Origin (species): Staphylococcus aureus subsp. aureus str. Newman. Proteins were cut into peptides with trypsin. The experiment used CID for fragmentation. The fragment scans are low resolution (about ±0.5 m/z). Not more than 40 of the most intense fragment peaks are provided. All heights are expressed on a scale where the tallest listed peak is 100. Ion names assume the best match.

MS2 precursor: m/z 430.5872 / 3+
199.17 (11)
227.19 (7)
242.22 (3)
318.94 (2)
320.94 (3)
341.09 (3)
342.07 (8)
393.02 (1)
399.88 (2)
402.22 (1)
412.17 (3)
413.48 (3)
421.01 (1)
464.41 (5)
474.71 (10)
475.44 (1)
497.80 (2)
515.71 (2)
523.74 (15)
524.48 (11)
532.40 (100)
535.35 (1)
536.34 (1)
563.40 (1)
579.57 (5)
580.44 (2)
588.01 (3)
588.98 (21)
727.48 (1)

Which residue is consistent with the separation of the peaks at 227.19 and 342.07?
The interval measures 114.88 and matches aspartate (D), residue mass 115.03.

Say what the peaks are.
m/z 464.41: y4
m/z 474.71: y9++
m/z 532.40: y10++ +D
m/z 588.98: y11++ +I
m/z 227.19: b2 +II
m/z 342.07: b3 +D
m/z 727.48: b7
m/z 242.22: y2-H2O
m/z 199.17: a2
m/z 523.74: y10-NH3++ or y10-H2O++

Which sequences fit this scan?
IIDGKEAVGFLK 99%

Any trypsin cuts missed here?
Missed after K5; count 1.

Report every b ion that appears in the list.
b2, b3 and b7.